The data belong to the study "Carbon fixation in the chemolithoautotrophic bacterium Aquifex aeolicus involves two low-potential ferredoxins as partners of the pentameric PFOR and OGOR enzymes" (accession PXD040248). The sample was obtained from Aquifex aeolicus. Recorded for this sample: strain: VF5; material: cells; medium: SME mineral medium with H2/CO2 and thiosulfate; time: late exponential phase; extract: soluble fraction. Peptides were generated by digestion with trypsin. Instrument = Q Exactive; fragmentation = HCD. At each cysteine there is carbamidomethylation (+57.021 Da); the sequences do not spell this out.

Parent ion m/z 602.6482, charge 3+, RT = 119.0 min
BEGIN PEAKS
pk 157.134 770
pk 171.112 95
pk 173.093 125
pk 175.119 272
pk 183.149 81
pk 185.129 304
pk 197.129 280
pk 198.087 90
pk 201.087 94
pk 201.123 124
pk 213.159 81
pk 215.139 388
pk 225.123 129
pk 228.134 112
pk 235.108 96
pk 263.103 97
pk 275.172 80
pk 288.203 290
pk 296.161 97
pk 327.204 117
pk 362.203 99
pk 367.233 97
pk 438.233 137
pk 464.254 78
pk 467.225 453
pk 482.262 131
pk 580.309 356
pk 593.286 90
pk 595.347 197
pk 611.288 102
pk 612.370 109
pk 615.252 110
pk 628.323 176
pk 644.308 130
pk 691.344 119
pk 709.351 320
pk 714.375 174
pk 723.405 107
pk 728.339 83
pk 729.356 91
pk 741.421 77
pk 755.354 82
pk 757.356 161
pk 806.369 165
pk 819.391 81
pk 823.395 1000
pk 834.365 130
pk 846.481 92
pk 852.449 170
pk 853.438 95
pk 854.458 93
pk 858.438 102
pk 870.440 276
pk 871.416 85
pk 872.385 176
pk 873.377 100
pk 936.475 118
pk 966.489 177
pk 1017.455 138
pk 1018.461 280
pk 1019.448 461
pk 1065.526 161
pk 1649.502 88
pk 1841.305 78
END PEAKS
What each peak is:
ion	m/z
y1	175.119
y3	467.225
y4	580.309
y5	709.351
y6	823.395
y7	936.475
y8	1065.526
b6	741.421
y5-H2O	691.344
y6-NH3	806.369
b2-H2O	225.123
b4-H2O	482.262
b5-H2O	595.347
b6-H2O	723.405
b6-H2O++	362.203
b7-H2O	852.449
b7-NH3	853.438
a2	215.139
IN internal	228.134
Top candidate: ELKELQEINELYER [secure]
PTMs: none | Chemical formula: C79H128N20O28 | Error: +1.1 ppm | Share of listed intensity explained: 40% | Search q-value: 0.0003 | Protein's organism: Aquifex aeolicus | Neutral mass: 1804.923 Da | Stretches of unproven order: E1-Q6, Y12-E13